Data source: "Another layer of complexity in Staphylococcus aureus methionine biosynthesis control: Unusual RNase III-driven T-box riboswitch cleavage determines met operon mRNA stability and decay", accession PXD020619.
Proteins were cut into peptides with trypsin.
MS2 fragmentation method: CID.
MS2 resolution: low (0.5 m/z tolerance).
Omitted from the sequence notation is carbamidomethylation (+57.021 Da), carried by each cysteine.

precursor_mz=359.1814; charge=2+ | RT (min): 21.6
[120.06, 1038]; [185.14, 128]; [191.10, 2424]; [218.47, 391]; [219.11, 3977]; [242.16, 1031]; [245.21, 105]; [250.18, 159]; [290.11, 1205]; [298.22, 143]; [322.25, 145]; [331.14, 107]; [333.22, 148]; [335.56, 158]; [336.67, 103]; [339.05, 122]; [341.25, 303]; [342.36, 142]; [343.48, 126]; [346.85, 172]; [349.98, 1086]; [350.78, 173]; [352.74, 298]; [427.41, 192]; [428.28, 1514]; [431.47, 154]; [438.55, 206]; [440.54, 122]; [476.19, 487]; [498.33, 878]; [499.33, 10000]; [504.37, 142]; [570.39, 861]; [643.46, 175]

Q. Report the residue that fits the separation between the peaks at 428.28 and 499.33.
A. That is a gap of 71.05, so it matches alanine (A) (residue mass 71.04).

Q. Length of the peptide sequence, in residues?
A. The peptide is 7 residues long.

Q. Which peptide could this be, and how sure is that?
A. FAAADGR[Label:13C(6)15N(4)]
Conf.: very strong, 99%
Could also be: none

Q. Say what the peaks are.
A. y5 499.33, b2 219.11, a2 191.10, y4 428.28, b3 290.11, precursor-H2O^2+ 349.98, y2 242.16, y6 570.39, b5 476.19